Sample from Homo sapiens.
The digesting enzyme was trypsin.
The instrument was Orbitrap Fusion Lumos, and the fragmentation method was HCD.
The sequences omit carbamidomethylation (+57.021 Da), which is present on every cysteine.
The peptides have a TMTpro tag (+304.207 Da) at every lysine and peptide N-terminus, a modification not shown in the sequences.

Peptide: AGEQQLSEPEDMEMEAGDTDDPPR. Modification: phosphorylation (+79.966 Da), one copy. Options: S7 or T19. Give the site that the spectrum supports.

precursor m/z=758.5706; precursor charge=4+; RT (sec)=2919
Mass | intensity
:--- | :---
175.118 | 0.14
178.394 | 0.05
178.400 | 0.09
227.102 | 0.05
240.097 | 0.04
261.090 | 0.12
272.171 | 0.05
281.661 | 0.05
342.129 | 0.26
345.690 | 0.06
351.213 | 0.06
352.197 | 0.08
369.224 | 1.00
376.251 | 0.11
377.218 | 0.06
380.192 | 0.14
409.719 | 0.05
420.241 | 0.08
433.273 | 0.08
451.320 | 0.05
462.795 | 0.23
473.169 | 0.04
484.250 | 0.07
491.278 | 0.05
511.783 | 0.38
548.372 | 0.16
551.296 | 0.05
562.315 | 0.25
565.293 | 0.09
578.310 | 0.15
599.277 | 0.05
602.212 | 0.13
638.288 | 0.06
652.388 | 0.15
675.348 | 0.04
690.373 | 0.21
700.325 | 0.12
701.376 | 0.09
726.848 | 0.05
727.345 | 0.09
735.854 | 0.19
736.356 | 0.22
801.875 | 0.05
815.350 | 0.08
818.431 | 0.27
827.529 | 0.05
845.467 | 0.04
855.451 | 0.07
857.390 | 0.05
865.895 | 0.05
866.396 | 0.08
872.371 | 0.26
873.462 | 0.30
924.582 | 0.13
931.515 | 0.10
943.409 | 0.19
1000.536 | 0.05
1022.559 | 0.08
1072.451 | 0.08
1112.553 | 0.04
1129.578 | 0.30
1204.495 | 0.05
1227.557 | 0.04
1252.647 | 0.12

Site assignment: S7 (AGEQQLS[Phospho]EPEDMEMEAGDTDDPPR). y6 at 700.325, y8 at 872.371 and y9 at 943.409 can be matched with the modification on S7, but not with it on T19.

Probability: 0.99
Fragment assignments:
175.118 → y1
227.102 → int(EP)
261.090 → int(ME)
272.171 → y2
342.129 → int(PED)
351.213 → y3-H2O
352.197 → y3-NH3
369.224 → y3
376.251 → b1
433.273 → b2
473.169 → int(PEDM)
484.250 → y4
562.315 → b3
599.277 → y5
602.212 → int(PEDME)
690.373 → b4
700.325 → y6
815.350 → y7
818.431 → b5
872.371 → y8
931.515 → b6
943.409 → y9
1000.536 → b7-H3PO4
1072.451 → y10
1129.578 → b8-H3PO4
1227.557 → b8